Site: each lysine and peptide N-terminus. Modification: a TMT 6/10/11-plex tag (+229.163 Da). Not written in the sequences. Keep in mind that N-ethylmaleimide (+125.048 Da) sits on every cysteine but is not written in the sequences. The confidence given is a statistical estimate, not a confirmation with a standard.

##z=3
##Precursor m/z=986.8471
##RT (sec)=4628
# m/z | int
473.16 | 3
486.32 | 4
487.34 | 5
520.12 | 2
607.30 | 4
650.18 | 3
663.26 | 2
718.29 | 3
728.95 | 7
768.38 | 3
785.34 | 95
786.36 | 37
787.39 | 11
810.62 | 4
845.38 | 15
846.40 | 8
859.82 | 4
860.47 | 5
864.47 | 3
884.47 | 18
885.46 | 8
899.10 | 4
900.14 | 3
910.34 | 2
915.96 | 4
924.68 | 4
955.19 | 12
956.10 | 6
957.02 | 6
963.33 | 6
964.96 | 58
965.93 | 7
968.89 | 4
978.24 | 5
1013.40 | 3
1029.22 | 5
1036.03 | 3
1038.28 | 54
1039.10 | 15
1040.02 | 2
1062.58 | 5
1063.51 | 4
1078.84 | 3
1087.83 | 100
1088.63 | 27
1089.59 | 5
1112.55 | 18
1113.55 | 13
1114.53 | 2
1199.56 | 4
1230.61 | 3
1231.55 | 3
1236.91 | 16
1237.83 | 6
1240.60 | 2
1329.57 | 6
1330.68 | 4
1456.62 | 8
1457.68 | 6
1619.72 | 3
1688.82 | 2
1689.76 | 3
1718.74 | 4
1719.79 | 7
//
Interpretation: AANPDFPAVSSGIYVQEVVPNSPSQR
Confidence: probable, 90%
Matched intensity: 70%
Bond coverage: 11 of 25
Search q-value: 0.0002
Measured neutral mass: 2957.519 Da
Residues whose order the peaks leave open: A2-N3, P4-F6, P7-A8, V9-S10, S11-I13, Q16-V18, P20-S22, P23-R26
Fragment assignments:
mz,ion
487.34,y4
785.34,y7
884.47,y8
1240.60,y11
1329.57,y25^2
486.32,b3
845.38,b6
1013.40,b8
1199.56,b10
1456.62,b13
728.95,b13^2
1619.72,b14
810.62,b14^2
1718.74,b15
859.82,b15^2
1038.28,b18^2
1087.83,b19^2
768.38,y7-NH3
964.96,y18-H2O^2 or y18-NH3^2
1112.55,y10 or b9
1236.91,b22^2 or y23^2
786.36,y7 iso1
846.40,b6 iso1
885.46,y8 iso1
1457.68,b13 iso1

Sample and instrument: Species sampled: Mus musculus. The protease here was trypsin. Acquisition: CID on LTQ Orbitrap Velos. Fragments were measured at unit resolution, so match them within 0.5 m/z.